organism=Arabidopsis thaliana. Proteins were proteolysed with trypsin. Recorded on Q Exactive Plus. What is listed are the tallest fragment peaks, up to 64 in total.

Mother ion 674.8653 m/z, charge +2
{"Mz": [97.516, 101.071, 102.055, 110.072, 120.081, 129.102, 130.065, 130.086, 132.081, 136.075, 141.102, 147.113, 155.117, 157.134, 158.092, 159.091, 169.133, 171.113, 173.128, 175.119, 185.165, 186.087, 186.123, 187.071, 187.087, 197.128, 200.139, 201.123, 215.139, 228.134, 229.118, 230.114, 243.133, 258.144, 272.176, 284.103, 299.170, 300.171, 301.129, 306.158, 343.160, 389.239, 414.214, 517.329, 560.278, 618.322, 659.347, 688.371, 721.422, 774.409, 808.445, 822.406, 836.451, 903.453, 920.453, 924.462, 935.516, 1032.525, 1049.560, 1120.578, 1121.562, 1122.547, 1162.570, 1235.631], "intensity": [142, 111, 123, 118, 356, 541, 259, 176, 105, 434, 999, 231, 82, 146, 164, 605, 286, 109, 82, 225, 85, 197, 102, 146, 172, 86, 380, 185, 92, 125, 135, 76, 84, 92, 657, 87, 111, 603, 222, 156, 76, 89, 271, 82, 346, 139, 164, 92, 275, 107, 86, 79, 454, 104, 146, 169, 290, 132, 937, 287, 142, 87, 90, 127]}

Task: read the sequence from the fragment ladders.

At charge 2+, a precursor m/z of 674.8653 gives a neutral mass of 1347.716 Da.

Take water plus a proton (19.018) as the start and read the y series from the C-terminus:
y1 147.113: +128.095 = K
y3 389.239: +242.126 = perhaps E + L/I, or K + N (order unknown)
y4 517.329: +128.090 = K
y6 721.422: +204.093 = perhaps F + G (order unknown)
y7 836.451: +115.029 = D
y8 935.516: +99.065 = V
y9 1049.560: +114.044 = N
y10 1235.631: +186.071 = W
Spacing between the final y ion and MH+: 113.09 = L/I

From a start of one proton (1.007), the b ions read from the N-terminal end:
b2 300.171: +299.164 = perhaps L/I + W (order unknown)
b3 414.214: +114.043 = N

So far the sequence reads LWNVD<204.093>K<242.126>K, with masses in place of the unread parts. L = Leu or Ile.

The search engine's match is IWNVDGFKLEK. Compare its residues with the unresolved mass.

GF weighs 204.090, for the gap of 204.093.
LE weighs 242.127, for the gap of 242.126.
The whole peptide comes to 1347.719 Da, against 1347.716 measured.

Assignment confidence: very high
Marked peaks: imm. E at 102.055; imm. F at 120.081; y1-18 at 129.102; y1-17 at 130.086; y1 at 147.113; imm. W at 159.091; y2-18 at 258.144; a2 at 272.176; b2 at 300.171; y3 at 389.239; b3 at 414.214; y4 at 517.329; y10^2+ at 618.322; y6 at 721.422; y7 at 836.451; y8 at 935.516; y9-17 at 1032.525; y9 at 1049.560; y10 at 1235.631